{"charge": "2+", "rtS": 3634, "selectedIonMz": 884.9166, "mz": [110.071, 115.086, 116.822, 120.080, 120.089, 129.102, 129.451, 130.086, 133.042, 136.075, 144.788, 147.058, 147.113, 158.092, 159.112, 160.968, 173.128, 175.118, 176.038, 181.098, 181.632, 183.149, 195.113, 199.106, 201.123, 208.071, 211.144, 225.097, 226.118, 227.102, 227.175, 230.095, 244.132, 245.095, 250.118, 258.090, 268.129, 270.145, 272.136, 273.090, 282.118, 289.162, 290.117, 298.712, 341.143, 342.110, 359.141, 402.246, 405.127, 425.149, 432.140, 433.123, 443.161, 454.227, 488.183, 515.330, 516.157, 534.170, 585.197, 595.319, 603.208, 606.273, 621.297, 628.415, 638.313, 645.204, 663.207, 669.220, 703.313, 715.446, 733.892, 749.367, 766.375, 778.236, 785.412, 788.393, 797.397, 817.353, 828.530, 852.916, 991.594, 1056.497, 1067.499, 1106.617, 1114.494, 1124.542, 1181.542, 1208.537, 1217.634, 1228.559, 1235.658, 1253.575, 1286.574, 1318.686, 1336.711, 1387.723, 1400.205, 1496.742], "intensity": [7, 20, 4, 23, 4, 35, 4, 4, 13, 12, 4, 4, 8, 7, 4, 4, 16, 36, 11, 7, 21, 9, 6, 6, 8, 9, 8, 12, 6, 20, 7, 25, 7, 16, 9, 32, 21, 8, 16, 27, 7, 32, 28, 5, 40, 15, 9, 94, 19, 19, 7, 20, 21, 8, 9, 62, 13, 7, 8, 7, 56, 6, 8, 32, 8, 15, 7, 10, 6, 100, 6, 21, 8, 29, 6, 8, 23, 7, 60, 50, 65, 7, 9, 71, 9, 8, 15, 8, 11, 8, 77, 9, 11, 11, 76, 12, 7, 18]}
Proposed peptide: [Formyl]-M[Oxidation]PC[Carbamidomethyl]TEDYLSLILNR
Estimated probability: 90%
Modifications: formylation on the N-terminus, oxidation on M1 and carbamidomethylation on C3 | Chemical formula: C75H121N19O26S2 | Calculated monoisotopic mass: 1767.8172 Da | Error: +0.8 ppm | Cleavages seen: 13 of 13 | Observed mass: 1767.819 Da
Explained peaks: 175.118 = y1, 289.162 = y2, 402.246 = y3, 515.330 = y4, 628.415 = y5, 715.446 = y6, 828.530 = y7, 991.594 = y8, 1106.617 = y9, 1235.658 = y10, 1336.711 = y11, 1496.742 = y12, 797.397 = y13^2+, 176.038 = b1, 273.090 = b2, 433.123 = b3, 534.170 = b4, 663.207 = b5, 778.236 = b6, 158.092 = y1-NH3, 272.136 = y2-NH3, 1318.686 = y11-H2O, 788.393 = y13-H2O^2+, 516.157 = b4-H2O, 645.204 = b5-H2O, 245.095 = a2, 405.127 = a3, 852.916 = parent-CH4SO^2+, 173.128 = int. LS-CO, 201.123 = int. LS, 227.175 = int. LI, 230.095 = int. PC[Carbamidomethyl]-CO, 258.090 = int. PC[Carbamidomethyl], 359.141 = int. PC[Carbamidomethyl]T, 488.183 = int. PC[Carbamidomethyl]TE, 603.208 = int. PC[Carbamidomethyl]TED, 133.042 = immonium C(cam), 136.075 = immonium Y

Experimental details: Material from Mus musculus was analysed. Digestion: trypsin. Instrument and fragmentation method: Orbitrap Eclipse, HCD.